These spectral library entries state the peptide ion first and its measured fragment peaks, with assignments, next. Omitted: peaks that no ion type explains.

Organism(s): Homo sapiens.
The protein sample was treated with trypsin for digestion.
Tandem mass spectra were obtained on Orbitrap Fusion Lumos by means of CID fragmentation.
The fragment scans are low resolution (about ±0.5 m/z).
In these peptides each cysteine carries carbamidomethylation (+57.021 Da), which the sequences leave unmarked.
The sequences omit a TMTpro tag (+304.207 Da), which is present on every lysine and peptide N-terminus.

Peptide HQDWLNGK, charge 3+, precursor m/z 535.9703
343.18 [0.11] <b3++>
368.30 [0.04] <y4++>
436.32 [0.49] <b4++>
442.17 [0.03] <b1>
451.17 [0.07] <y1>
461.39 [0.06] <y5++>
492.82 [0.62] <b5++>
508.19 [0.25] <y2>
509.33 [0.05] <y2 13C>
530.19 [1.00] <prec-H2O+++>
549.81 [0.28] <b6++>
578.29 [0.07] <b7++>
622.32 [0.56] <y3>
623.45 [0.05] <y3 13C>
685.27 [0.09] <b3>
735.32 [0.41] <y4>
736.26 [0.04] <y4 13C>
Assignment confidence: 99%